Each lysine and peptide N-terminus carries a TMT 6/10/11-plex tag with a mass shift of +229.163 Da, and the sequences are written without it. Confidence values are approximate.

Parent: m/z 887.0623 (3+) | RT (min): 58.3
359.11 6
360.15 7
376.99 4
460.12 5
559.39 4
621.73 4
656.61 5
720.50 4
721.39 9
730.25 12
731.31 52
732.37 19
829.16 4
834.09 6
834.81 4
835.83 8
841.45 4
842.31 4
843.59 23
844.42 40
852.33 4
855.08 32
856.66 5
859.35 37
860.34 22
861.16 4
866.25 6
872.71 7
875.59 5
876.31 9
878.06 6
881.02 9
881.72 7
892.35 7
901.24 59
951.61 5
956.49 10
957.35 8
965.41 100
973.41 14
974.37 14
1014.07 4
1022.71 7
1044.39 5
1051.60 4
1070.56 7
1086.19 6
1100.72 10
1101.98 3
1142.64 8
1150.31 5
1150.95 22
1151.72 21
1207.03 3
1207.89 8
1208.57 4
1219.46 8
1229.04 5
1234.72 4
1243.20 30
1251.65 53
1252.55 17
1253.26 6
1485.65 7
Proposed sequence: ETVGDLEAMNEMNDELQENAR with a sodium ion in place of a proton (+21.982 Da) (unlocalised) - fairly confident
Species: Homo sapiens
Peak assignments: 360.15: y3 | 730.25: y6 | 859.35: y7 | 974.37: y8 | 1219.46: y10 | 1100.72: y19(2+) | 359.11: b1 | 460.12: b2 | 559.39: b3 | 731.31: b5 | 844.42: b6 | 973.41: b7 | 1044.39: b8 | 901.24: b14(2+) | 1243.20: b20(2+) | 843.59: b13(2+) or y14(2+) | 1150.95: y20(2+) or b18(2+) | 881.02: precursor-H2O(3+) | 732.37: b5 13C | 860.34: y7 13C

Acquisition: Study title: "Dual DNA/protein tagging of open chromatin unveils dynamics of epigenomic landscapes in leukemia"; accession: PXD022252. In terms of species, the sample is from Homo sapiens. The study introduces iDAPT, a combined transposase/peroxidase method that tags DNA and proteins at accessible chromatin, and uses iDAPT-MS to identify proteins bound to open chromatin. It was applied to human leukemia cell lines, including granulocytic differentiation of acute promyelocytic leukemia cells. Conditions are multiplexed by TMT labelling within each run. Recorded for this sample: material: nuclear lysate; extract: streptavidin enrichment of biotin-tagged chromatin proteins. Proteins were proteolysed with trypsin. Instrument: LTQ Orbitrap, CID. Fragment m/z values are accurate only to about 0.5.